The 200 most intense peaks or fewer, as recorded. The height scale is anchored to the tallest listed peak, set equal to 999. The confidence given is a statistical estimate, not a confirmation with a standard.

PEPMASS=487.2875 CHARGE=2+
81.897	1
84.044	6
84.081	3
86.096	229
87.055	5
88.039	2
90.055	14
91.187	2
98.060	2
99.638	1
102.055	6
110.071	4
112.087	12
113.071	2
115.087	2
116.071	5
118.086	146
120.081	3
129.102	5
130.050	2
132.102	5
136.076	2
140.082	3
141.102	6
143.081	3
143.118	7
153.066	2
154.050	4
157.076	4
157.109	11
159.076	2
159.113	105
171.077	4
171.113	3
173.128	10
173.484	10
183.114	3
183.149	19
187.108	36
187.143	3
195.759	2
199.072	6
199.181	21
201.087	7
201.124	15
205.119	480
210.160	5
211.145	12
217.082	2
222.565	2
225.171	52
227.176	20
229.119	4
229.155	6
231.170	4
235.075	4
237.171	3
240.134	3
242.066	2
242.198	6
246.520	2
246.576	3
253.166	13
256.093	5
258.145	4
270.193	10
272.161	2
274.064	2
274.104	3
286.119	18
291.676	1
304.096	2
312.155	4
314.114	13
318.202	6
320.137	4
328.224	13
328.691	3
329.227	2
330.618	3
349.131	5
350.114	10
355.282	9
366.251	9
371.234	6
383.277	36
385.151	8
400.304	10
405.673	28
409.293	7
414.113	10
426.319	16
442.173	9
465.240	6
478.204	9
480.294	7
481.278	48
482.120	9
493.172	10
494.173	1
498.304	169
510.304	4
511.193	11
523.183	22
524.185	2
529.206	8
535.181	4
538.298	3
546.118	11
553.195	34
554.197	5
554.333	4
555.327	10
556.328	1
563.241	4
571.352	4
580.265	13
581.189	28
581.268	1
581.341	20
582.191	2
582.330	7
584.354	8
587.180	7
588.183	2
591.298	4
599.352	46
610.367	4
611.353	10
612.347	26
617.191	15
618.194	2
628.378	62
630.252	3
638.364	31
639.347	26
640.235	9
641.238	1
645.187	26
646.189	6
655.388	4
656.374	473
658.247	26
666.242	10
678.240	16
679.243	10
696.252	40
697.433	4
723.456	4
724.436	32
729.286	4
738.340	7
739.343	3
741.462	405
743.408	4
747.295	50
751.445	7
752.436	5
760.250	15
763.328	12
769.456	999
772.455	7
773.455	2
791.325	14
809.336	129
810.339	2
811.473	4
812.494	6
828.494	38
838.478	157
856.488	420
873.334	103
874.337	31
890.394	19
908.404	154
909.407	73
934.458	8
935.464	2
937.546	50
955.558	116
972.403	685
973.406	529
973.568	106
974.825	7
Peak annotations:
imm(L/I) 86.096
imm(D) 88.039
imm(R-NH3) 112.087
y1 118.086
internal GI-CO 143.118
internal TG 159.076
internal GI 171.113
internal IS-CO 173.128
internal IS-H2O 183.114
y2-H2O 187.108
internal DT-H2O 199.072
internal IL-CO 199.181
internal IS 201.124
y2 205.119
internal DT 217.082
internal IL 227.176
internal LD 229.119
internal GIS-H2O 240.134
a2 242.198
b2-NH3 253.166
internal DTG-H2O 256.093
internal GIS 258.145
b2 270.193
internal TGI 272.161
internal DTG 274.104
y3 318.202
b6++ 328.691
a3 355.282
b3-NH3 366.251
b3 383.277
b4-H2O 480.294
b4-NH3 481.278
b4 498.304
b5-H2O 581.341
b5-NH3 582.330
y6 591.298
b5 599.352
a6 628.378
b6-H2O 638.364
b6-NH3 639.347
b6 656.374
a7 741.462
b7-H2O 751.445
b7-NH3 752.436
b7 769.456
a8 828.494
b8-H2O 838.478
b8 856.488
precursor 973.568
Proposed peptides:
* RILDTGISV 0.99
Modifications: none
Bonds covered: 7 of 8
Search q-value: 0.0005
Protein: Nipped-B-like protein (NIPBL, Q6KC79)
Organism: Homo sapiens
Precursor neutral mass: 972.560 Da

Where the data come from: Sample from Homo sapiens. Enzyme: none (no digestion step). The data come from Orbitrap Fusion.